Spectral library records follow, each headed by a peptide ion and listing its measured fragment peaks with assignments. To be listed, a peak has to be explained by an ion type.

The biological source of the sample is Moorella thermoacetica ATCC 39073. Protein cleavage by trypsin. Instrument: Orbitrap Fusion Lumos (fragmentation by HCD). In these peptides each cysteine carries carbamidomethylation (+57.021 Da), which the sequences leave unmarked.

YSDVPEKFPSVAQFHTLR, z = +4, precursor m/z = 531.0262
120.081 : 16% F immonium
136.076 : 100% Y immonium
175.119 : 13% y1
223.108 : 22% a2
328.186 : 11% y5-H2O^2+
355.198 : 25% internal-PEK
366.130 : 18% b3
389.252 : 11% y3
502.267 : 18% internal-PEKF
526.311 : 19% y4
552.968 : 33% y14^3+
553.302 : 54% y14^3+ isotope
578.318 : 39% y10^2+
651.852 : 14% y11^2+
673.380 : 23% y5
801.437 : 17% y6
828.949 : 12% y14^2+
829.450 : 19% y14^2+ isotope
872.476 : 23% y7
1155.630 : 20% y10
Est. probability: 0.99

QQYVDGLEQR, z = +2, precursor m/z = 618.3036
136.076 : 54% Y immonium
175.119 : 21% y1
239.114 : 32% b2-H2O
240.098 : 33% b2-NH3
257.125 : 12% b2
258.109 : 13% internal-EQ
286.148 : 8% y2-NH3
303.178 : 26% y2
402.178 : 10% b3-H2O
403.162 : 22% b3-NH3
432.220 : 10% y3
602.326 : 85% y5
616.274 : 10% b5-H2O
717.353 : 100% y6
816.422 : 45% y7
979.485 : 81% y8
Est. probability: 0.99